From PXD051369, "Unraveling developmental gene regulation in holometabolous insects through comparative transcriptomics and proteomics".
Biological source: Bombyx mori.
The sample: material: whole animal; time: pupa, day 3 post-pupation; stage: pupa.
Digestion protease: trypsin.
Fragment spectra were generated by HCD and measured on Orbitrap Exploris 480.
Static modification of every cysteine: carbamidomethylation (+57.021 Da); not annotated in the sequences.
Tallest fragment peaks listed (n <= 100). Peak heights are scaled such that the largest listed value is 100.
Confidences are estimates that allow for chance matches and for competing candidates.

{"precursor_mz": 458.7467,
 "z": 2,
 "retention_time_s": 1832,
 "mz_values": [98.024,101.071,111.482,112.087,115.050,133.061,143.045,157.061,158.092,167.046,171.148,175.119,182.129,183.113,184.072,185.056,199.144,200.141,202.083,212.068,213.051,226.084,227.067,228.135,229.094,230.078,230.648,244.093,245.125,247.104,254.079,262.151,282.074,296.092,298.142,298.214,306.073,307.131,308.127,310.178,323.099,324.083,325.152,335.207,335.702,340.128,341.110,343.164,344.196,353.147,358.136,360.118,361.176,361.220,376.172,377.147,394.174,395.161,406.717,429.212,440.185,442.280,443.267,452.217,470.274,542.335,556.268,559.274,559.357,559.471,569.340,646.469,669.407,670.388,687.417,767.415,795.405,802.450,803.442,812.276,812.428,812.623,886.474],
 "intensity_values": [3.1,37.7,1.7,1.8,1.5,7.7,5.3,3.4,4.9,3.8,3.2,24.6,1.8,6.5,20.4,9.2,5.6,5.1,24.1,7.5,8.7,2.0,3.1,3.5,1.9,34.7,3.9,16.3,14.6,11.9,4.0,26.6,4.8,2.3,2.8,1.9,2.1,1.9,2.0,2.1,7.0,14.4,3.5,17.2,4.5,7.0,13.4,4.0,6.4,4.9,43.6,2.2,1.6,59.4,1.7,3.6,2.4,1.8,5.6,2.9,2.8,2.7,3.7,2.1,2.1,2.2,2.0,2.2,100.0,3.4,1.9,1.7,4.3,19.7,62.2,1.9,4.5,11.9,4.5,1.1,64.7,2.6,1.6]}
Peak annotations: 175.119 = y1 +R, 262.151 = y2 +S, 361.220 = y3 +V, 230.648 = y4++ +V, 559.357 = y5 +V, 687.417 = y6 +Q, 802.450 = y7 +D, 230.078 = b2 +ND, 358.136 = b3 +Q, 556.268 = b5 +VV, 158.092 = y1-NH3, 245.125 = y2-NH3, 344.196 = y3-NH3, 442.280 = y4-H2O, 443.267 = y4-NH3, 542.335 = y5-NH3, 669.407 = y6-H2O, 670.388 = y6-NH3, 335.207 = y6-H2O++, 335.702 = y6-NH3++, 212.068 = b2-H2O, 213.051 = b2-NH3, 340.128 = b3-H2O, 341.110 = b3-NH3, 202.083 = a2, 171.148 = internal VV-CO, 199.144 = internal VV, 200.141 = internal QV-CO, 228.135 = internal QV, 244.093 = internal DQ, 298.214 = internal VVV, 343.164 = internal DQV, 101.071 = immonium Q, 112.087 = immonium R-NH3
Likeliest peptide: NDQVVVSR, confident, 99%
Mods: none
Formula: C37H65N13O14
Mass error: +1.6 ppm
Bonds covered: 7 of 7
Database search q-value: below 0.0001
Order taken from the database: none